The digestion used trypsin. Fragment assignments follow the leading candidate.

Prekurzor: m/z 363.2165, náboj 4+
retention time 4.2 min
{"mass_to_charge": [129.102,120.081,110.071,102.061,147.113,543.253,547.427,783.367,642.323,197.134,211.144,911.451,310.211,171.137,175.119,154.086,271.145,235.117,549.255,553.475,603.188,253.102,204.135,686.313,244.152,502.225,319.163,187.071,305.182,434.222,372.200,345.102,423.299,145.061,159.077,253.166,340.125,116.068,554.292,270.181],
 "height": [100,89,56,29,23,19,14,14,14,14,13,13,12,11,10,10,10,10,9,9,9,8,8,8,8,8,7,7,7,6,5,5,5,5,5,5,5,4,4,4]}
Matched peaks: 110.071: imm H; 116.068: y2-17^2+; 129.102: y1-18; 147.113: y1; 211.144: b2-17; 305.182: y3; 310.211: b3-17; 423.299: b4-17; 434.222: y4; 549.255: y5; 686.313: y6; 783.367: y7; 911.451: y8
Assignment: KVVIVKPHDEGTK
ID confidence: 99%
PTMs: none | Chemical formula: C65H112N18O19 | Theoretical neutral mass: 1448.8351 Da | Error: +1.2 ppm | Cleavages seen: 7 of 12 | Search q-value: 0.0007 | Measured neutral mass: 1448.837 Da